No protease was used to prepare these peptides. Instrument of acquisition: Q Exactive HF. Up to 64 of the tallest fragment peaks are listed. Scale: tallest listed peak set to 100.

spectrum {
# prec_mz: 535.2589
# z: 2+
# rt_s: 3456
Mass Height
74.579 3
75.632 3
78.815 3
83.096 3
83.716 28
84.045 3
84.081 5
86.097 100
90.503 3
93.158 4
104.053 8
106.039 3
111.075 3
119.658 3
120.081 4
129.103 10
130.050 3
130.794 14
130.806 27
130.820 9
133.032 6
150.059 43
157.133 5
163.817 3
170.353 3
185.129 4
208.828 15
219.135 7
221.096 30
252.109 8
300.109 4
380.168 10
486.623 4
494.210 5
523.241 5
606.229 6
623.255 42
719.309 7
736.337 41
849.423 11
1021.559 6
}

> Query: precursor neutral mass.
The m/z less the proton mass (1.00728), all multiplied by 2, is 1068.503 Da.

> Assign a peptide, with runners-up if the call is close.
NHQNEIIAM
Posterior probability: 0.99

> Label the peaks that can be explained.
immonium E-H2O 84.045, immonium L/I 86.097, immonium M 104.053, y1 150.059, int IA-CO 157.133, int IA 185.129, y2 221.096, b2 252.109, b3 380.168, b4 494.210, b5-NH3 606.229, b5 623.255, b6-NH3 719.309, b6 736.337, b7 849.423

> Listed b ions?
b2, b3, b4, b5, b6 and b7.

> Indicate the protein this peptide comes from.
DNA polymerase alpha catalytic subunit (POLA1, P09884), residues 552 to 560.

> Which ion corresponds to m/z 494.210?
The signal at m/z 494.210 is annotated b4: the first 4 residues (NHQN), charge 1+.

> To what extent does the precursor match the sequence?
The theoretical m/z is 535.2584, which gives an error of +1.0 ppm.